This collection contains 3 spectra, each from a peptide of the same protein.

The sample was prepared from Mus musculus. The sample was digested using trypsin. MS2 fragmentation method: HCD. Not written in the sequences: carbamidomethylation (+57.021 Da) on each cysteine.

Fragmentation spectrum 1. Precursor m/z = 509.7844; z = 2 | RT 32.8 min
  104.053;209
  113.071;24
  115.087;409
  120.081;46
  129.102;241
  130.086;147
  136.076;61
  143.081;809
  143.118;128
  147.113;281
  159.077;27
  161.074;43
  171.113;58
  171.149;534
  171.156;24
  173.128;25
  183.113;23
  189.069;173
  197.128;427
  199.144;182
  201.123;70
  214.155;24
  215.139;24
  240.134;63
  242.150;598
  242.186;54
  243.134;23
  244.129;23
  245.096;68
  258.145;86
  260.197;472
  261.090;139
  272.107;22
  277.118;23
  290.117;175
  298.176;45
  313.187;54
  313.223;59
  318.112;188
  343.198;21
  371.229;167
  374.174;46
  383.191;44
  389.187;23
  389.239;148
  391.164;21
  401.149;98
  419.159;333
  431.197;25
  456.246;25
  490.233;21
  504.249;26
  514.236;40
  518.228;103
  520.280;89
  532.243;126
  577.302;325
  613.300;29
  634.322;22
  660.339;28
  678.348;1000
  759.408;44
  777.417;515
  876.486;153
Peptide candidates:
#1 AAVVTGMELK - 0.99
Identified fragments: 104.053: immonium M | 115.087: a2 | 129.102: y1-H2O | 130.086: y1-NH3 | 143.081: b2 | 143.118: int(AV-CO) | 147.113: y1 | 159.077: int(TG) | 161.074: int(GM-CO) | 171.113: int(AV) | 171.149: int(VV-CO) | 173.128: int(VT-CO) | 183.113: int(VT-H2O) | 189.069: int(GM) | 199.144: int(VV) | 201.123: int(VT) | 214.155: a3 | 215.139: int(EL-CO) | 240.134: int(VTG-H2O) | 242.150: b3 | 242.186: y2-H2O | 243.134: int(EL) | 258.145: int(VTG) | 260.197: y2 | 261.090: int(ME) | 272.107: int(TGM-H2O) | 290.117: int(TGM) | 318.112: int(GME) | 371.229: y3-H2O | 374.174: int(MEL) | 389.187: int(VTGM) | 389.239: y3 | 419.159: int(TGME) | 431.197: int(GMEL) | 520.280: y4 | 577.302: y5 | 660.339: y6-H2O | 678.348: y6 | 759.408: y7-H2O | 777.417: y7 | 876.486: y8

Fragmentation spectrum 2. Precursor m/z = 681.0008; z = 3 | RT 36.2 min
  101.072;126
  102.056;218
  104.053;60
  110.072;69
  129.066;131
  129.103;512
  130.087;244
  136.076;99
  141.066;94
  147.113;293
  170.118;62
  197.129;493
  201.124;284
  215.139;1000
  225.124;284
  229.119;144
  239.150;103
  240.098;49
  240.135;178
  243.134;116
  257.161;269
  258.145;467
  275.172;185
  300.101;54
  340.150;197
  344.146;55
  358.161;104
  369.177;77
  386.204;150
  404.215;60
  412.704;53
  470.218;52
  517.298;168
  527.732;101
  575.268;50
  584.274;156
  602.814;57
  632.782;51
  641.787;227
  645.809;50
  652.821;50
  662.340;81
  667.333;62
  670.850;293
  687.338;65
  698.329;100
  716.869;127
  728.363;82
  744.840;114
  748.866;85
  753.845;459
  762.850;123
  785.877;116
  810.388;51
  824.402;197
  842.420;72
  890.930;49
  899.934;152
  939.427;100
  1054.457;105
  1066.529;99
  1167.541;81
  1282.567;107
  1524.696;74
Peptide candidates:
#1 ELDLDDHRLSNTDLEQK - 0.99
Identified fragments: 101.072: immonium Q | 102.056: a1 | 110.072: immonium H | 129.103: y1-H2O | 130.087: y1-NH3 | 147.113: y1 | 201.124: int(LS) | 215.139: a2 | 225.124: b2-H2O | 229.119: int(LD) | 243.134: b2 | 257.161: y2-H2O | 258.145: y2-NH3 | 275.172: y2 | 340.150: b3-H2O | 344.146: int(DLD) | 358.161: b3 | 386.204: y3-H2O | 404.215: y3 | 517.298: y4 | 645.809: b11-H2O++ | 662.340: y11-NH3++ | 670.850: y11++ | 728.363: y12++ | 753.845: b13-H2O++ | 762.850: b13++ | 785.877: y13++ | 810.388: b14-H2O++ | 842.420: y14++ | 890.930: y15-H2O++ | 899.934: y15++ | 939.427: b16-NH3++ | 1524.696: b13

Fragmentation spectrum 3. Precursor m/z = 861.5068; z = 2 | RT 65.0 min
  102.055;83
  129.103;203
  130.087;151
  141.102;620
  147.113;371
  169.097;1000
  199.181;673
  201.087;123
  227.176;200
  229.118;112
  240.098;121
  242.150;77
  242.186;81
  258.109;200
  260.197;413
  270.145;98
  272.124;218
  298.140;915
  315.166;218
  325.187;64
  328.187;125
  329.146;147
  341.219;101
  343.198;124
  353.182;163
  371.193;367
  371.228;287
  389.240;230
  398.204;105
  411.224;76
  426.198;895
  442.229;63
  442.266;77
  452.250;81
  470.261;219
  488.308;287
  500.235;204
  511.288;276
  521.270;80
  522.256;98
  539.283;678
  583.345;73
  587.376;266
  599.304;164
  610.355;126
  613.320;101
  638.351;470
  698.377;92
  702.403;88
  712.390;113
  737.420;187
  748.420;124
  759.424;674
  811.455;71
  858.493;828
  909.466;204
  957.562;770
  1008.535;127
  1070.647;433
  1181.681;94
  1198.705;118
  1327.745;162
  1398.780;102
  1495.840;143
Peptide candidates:
#1 IIPAEQLVVGDVVEIK - 0.99
Identified fragments: 102.055: immonium E | 129.103: y1-H2O | 130.087: y1-NH3 | 147.113: y1 | 199.181: a2 | 227.176: b2 | 242.186: y2-H2O | 260.197: y2 | 272.124: int(VGD) | 298.140: int(PAE) | 328.187: int(VVE) | 329.146: int(AEQ) | 341.219: int(QLV) | 353.182: int(EQL-H2O) | 371.193: int(EQL) | 371.228: y3-H2O | 389.240: y3 | 411.224: int(IPAE) | 426.198: int(PAEQ) | 442.229: int(AEQL) | 470.261: int(EQLV) | 488.308: y4 | 539.283: int(PAEQL) | 587.376: y5 | 638.351: int(PAEQLV) | 702.403: y6 | 748.420: y14++ | 759.424: y7 | 858.493: y8 | 957.562: y9 | 1070.647: y10 | 1181.681: y11-NH3 | 1198.705: y11 | 1327.745: y12 | 1398.780: y13 | 1495.840: y14

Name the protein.
Potassium-transporting ATPase alpha chain 2 (Atp12a, Q9Z1W8).

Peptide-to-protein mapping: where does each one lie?
ELDLDDHRLSNTDLEQK (50-66), IIPAEQLVVGDVVEIK (190-205), AAVVTGMELK (673-682).

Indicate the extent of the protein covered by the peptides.
4% coverage, from 43 of 1035 residues.